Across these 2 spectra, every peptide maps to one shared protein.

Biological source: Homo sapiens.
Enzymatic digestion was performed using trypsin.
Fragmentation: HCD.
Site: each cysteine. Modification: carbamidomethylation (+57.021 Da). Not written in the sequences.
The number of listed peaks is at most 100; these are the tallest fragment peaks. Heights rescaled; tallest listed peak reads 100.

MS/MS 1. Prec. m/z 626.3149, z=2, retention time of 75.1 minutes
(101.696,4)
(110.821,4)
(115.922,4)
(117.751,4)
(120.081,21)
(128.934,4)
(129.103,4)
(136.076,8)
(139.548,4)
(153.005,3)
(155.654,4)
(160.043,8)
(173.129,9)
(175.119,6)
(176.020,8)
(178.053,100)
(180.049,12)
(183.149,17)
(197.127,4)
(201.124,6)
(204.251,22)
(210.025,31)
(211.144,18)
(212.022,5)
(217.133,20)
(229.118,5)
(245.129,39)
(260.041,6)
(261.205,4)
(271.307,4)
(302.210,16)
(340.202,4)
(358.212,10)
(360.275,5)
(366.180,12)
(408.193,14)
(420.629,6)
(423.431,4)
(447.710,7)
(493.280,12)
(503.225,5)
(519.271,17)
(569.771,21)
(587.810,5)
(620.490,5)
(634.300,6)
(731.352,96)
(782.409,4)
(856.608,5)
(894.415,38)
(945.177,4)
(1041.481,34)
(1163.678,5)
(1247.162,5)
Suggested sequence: LPFYPDMVNR - secure
Assigned peaks: y6 (731.35), int. PF (245.13), y7 (894.42), y8 (1041.48), imm F (120.08), y9(2+) (569.77), int. PF-28 (217.13), b2 (211.14), a2 (183.15), y4 (519.27), int. PFY (408.19), y6(2+) (366.18), b3 (358.21), imm Y (136.08), y7(2+) (447.71), y5 (634.30), y1 (175.12), b3-18 (340.20)

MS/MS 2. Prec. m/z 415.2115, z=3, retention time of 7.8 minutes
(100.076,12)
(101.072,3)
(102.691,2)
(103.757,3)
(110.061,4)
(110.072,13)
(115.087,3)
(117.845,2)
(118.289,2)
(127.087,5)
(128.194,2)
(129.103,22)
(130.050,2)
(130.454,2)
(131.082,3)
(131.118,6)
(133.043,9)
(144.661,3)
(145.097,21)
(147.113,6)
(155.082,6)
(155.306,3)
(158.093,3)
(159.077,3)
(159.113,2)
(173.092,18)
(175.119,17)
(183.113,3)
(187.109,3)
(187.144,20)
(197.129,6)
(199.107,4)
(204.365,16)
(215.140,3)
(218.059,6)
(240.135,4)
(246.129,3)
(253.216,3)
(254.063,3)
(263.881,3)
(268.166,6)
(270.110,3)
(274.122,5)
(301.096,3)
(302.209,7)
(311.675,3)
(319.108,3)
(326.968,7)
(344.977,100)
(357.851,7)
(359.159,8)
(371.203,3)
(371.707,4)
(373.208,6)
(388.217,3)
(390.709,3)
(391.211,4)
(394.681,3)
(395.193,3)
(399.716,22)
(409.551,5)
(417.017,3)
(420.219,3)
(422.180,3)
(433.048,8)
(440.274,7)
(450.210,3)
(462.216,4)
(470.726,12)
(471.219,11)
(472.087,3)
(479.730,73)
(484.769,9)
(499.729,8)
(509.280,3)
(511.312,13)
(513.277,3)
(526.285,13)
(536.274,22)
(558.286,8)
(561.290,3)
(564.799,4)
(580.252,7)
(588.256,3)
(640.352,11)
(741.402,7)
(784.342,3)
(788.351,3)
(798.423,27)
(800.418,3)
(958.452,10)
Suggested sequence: ATLCGTEAHKR - secure
Assigned peaks: y8(2+) (479.73), y7 (798.42), y9(2+) (536.27), y7(2+) (399.72), a2 (145.10), int. TL-28 (187.14), b2 (173.09), y1 (175.12), imm H (110.07), y4 (511.31), y8-18(2+) (470.73), y5 (640.35), y8 (958.45), imm C(cam) (133.04), int. GTEA (359.16), y6 (741.40), y3 (440.27), y9(3+) (357.85), int. TL-18 (197.13), b3-18 (268.17), b2-18 (155.08), int. CG (218.06), int. LC (274.12), y6(2+) (371.20), int. GT-28 (131.08), int. CGT (319.11), int. GT (159.08), int. TL (215.14), y5-18(2+) (311.68), y7-18(2+) (390.71), y1-17 (158.09), int. LC-28 (246.13), int. CGT-18 (301.10)

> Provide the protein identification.
Nuclear RNA export factor 3 (NXF3, Q9H4D5).

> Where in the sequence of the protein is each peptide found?
LPFYPDMVNR (226-235), ATLCGTEAHKR (317-327).

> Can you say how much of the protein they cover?
They cover 21 of 531 residues (4%).